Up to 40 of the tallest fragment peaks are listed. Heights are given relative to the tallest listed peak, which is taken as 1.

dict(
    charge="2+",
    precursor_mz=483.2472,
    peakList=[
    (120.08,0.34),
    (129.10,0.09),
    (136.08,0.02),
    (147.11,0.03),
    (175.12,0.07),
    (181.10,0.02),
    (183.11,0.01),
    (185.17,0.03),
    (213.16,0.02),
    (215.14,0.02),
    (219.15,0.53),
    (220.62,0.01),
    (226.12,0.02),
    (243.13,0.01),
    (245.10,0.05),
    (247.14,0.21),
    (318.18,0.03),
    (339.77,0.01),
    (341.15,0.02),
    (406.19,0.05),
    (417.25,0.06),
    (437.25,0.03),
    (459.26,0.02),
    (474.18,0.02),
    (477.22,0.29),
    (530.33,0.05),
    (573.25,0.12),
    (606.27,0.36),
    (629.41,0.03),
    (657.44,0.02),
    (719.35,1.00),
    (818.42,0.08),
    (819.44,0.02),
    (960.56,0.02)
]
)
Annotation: 120.08 imm(F), 175.12 y1, 185.17 VL-CO internal, 213.16 VL internal, 215.14 LE-CO internal, 219.15 a2, 243.13 LE internal, 247.14 b2, 406.19 y3, 477.22 y4, 606.27 y5, 719.35 y6, 818.42 y7
Suggested sequence: FVLEAC[Carbamidomethyl]AR (99%)
Mods: carbamidomethylation on C6
Intensity explained: 82%
Bonds covered: 6 of 7
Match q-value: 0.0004
Protein: 1-acylglycerol-3-phosphate O-acyltransferase ABHD5 (LOC113503193, A0A7E5WKH5)
Protein positions: 376-383
Species: Trichoplusia ni
Neutral mass: 964.480 Da

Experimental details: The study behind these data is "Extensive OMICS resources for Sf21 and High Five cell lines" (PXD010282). The study covers Spodoptera frugiperda and Trichoplusia ni. The sample: strain: High Five; material: cells; extract: tryptic peptides, high pH reversed-phase prefractionated; method: MaxQuant Andromeda peak list, HCD FTMS. Digestion of the proteins employed trypsin. Where isotope peaks gave a fragment's charge, it was converted to its singly charged m/z.